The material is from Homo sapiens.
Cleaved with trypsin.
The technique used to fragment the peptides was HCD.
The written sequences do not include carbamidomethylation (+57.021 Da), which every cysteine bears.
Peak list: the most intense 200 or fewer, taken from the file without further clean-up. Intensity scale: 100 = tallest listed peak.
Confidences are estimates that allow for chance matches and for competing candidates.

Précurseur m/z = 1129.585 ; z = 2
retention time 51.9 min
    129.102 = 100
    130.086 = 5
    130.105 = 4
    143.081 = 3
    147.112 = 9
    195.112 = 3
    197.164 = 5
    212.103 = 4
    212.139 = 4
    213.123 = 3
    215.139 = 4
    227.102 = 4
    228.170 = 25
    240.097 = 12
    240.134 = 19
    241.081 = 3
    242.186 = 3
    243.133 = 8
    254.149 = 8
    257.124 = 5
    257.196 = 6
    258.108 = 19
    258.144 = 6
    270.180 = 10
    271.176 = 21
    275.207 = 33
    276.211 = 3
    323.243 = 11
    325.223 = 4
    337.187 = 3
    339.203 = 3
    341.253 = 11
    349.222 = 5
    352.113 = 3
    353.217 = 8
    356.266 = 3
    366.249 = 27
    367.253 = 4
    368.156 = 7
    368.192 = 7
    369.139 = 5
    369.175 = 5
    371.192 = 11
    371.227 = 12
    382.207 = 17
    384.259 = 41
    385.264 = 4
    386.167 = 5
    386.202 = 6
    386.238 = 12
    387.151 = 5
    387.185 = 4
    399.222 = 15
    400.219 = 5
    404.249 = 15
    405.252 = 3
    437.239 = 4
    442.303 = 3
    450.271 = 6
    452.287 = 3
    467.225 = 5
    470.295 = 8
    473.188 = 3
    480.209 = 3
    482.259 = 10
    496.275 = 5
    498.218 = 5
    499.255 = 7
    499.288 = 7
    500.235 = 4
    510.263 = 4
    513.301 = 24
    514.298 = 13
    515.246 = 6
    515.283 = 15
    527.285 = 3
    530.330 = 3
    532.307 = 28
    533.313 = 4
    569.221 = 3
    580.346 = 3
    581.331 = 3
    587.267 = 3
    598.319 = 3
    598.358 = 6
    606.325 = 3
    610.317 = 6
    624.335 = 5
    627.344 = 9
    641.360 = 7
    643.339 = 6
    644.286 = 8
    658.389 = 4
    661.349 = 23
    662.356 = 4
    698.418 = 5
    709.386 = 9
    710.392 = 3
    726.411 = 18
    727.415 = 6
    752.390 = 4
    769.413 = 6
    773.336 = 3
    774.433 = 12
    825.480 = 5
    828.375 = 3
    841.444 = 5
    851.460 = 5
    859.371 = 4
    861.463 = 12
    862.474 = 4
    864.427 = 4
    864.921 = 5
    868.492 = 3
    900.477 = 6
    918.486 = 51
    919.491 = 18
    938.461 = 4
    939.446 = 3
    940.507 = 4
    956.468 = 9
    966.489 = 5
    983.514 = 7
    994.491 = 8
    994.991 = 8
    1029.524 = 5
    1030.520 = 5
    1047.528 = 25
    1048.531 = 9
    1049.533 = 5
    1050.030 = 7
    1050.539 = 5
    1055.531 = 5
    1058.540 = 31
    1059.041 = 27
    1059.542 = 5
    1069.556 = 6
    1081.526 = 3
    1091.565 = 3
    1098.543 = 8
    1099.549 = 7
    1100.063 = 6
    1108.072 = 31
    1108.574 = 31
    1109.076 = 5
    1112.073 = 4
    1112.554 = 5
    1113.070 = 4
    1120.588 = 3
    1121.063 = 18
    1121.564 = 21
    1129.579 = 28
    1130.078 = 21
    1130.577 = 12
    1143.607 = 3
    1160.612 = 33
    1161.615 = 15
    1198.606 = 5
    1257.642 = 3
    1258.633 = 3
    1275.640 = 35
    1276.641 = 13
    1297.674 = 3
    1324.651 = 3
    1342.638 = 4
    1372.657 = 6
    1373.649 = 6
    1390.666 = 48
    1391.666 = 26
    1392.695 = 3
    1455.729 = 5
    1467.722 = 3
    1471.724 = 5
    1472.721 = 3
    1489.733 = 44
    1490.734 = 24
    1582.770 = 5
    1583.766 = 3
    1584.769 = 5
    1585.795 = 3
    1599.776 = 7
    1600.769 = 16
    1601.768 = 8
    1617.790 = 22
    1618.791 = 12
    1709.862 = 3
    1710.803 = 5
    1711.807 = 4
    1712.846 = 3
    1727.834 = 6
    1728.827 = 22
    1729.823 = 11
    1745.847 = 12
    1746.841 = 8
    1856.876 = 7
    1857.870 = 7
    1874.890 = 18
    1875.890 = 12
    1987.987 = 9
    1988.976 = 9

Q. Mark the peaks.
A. y1-H2O at 129.10 | y1-NH3 at 130.09 | y1-H2O M+1 at 130.11 | b1 at 143.08 | y1 at 147.11 | int(LE-CO) at 215.14 | int(EQ-H2O) at 240.10 | int(EK-H2O) at 240.13 | int(KL) at 242.19 | int(LE) at 243.13 | b2-NH3 at 254.15 | int(QQ) at 257.12 | y2-H2O at 257.20 | int(EQ) at 258.11 | int(EK) at 258.14 | b2 at 271.18 | y2 at 275.21 | y2 M+1 at 276.21 | int(KLE-H2O) at 353.22 | a3 at 356.27 | b3-H2O at 366.25 | b3-H2O M+1 at 367.25 | int(EQQ-H2O) at 368.16 | int(QEK-H2O) at 368.19 | int(EQE-H2O) at 369.14 | int(LEQ) at 371.19 | int(KLE) at 371.23 | b3 at 384.26 | b3 M+1 at 385.26 | int(EQQ) at 386.17 | int(QEK) at 386.20 | y3-H2O at 386.24 | int(EQE) at 387.15 | int(LEGS) at 387.19 | y3 at 404.25 | y3 M+1 at 405.25 | int(DDLE) at 473.19 | b4-NH3 at 496.28 | int(KLEQ) at 499.29 | int(LEQE) at 500.24 | b4 at 513.30 | y4-H2O at 514.30 | int(EQEK) at 515.25 | y4-NH3 at 515.28 | y4 at 532.31 | y4 M+1 at 533.31 | b5-NH3 at 624.34 | b5 at 641.36 | y5-H2O at 643.34 | y5 at 661.35 | y5 M+1 at 662.36 | b6-NH3 at 752.39 | b6 at 769.41 | y6 at 774.43 | b7-NH3 at 851.46 | y7 at 861.46 | y7 M+1 at 862.47 | y15-H2O++ at 864.43 | y15-NH3++ at 864.92 | b7 at 868.49 | y8-H2O at 900.48 | y8 at 918.49 | y8 M+1 at 919.49 | b8-NH3 at 966.49 | b8 at 983.51 | y17++ at 994.49 | y17++ M+1 at 994.99 | y9-H2O at 1029.52 | y9-H2O M+1 at 1030.52 | y9 at 1047.53 | y9 M+1 at 1048.53 | y9 M+2 at 1049.53 | y18-NH3++ at 1050.03 | y18-NH3++ M+1 at 1050.54 | y18++ at 1058.54 | y18++ M+1 at 1059.04 | y18++ M+2 at 1059.54 | b9 at 1098.54 | b9 M+1 at 1099.55 | precursor-NH3++ at 1121.06 | precursor-NH3++ M+1 at 1121.56 | precursor++ at 1129.58 | precursor++ M+1 at 1130.08 | precursor++ M+2 at 1130.58 | y10 at 1160.61 | y10 M+1 at 1161.62 | y11 at 1275.64 | y11 M+1 at 1276.64 | y12-H2O at 1372.66 | y12-H2O M+1 at 1373.65 | y12 at 1390.67 | y12 M+1 at 1391.67 | y13-H2O at 1471.72 | y13-H2O M+1 at 1472.72 | y13 at 1489.73 | y13 M+1 at 1490.73 | y14-H2O at 1599.78 | y14-NH3 at 1600.77 | y14-NH3 M+1 at 1601.77 | y14 at 1617.79 | y14 M+1 at 1618.79 | y15-H2O at 1727.83 | y15-NH3 at 1728.83 | y15-NH3 M+1 at 1729.82 | y15 at 1745.85 | y15 M+1 at 1746.84 | y16-H2O at 1856.88 | y16-H2O M+1 at 1857.87 | y16 at 1874.89 | y16 M+1 at 1875.89 | y17 at 1987.99 | y17 M+1 at 1988.98

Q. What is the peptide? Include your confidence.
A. [Carbamyl]-VKLEQQVDDLEGSLEQEKK, secure, 99%

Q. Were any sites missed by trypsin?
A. 2: after K2 and K18.

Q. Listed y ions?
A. y1, y2, y3, y4, y5, y6, y7, y8, y9, y10, y11, y12, y13, y14, y15, y16, y17 and y18.